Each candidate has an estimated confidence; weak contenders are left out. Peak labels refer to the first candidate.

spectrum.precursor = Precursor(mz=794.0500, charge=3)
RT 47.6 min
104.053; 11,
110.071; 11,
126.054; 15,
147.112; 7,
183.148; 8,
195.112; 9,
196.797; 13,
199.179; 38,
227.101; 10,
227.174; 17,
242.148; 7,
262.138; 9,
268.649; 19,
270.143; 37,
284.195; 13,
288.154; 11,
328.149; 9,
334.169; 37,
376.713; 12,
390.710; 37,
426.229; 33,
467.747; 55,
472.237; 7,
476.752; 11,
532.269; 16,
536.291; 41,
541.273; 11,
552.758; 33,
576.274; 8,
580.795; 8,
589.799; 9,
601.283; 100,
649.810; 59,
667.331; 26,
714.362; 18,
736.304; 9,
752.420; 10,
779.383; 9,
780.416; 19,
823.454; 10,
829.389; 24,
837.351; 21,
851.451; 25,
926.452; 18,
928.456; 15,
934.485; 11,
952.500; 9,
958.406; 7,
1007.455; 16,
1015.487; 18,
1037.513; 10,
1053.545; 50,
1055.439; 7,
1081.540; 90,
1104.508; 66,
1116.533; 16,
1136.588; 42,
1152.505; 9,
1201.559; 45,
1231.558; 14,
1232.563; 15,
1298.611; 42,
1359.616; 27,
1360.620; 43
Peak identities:
147.112	y1 +K
262.138	y2 +D
576.274	y4 +WQ
736.304	y5 +C[Carbamidomethyl]
837.351	y6 +T
1007.455	y8 +GI
1104.508	y9 +P
552.758	y9^2
1201.559	y10 +P
601.283	y10^2
1298.611	y11 +P
649.810	y11^2
536.291	b4
268.649	b4^2
667.331	b5 +M
334.169	b5^2
780.416	b6 +L
390.710	b6^2
851.451	b7 +A
426.229	b7^2
952.500	b8 +T
476.752	b8^2
1081.540	b9 +E
541.273	b9^2
589.799	b10^2 +P
934.485	b8-H2O
467.747	b8-H2O^2
532.269	b9-H2O^2
580.795	b10-H2O^2
752.420	a6
823.454	a7
1053.545	a9
195.112	int(PP)
227.101	int(EP)
328.149	int(TEP)
104.053	immonium M
110.071	immonium H
Proposed peptide: RELHMLATEPPPGITC[Carbamidomethyl]WQDK picked at isotope +1, 90%
Monoisotopic mass: 2378.1511 Da
Intensity explained: 68%
Source protein: Ubiquitin-conjugating enzyme E2 T (UBE2T, Q9NPD8)
Protein positions: 9-28
Organism: Homo sapiens
Neutral mass: 2379.128 Da (M+1 peak)
Order not shown by the fragments: R1-H4, G13-I14, W17-Q18

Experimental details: The sample is from Homo sapiens. Experimental condition: strain: HEK293; material: cells; extract: total proteome; method: SILAC labelling; fraction: 10. Proteins were subjected to digestion with trypsin. How were the ions fragmented? By HCD.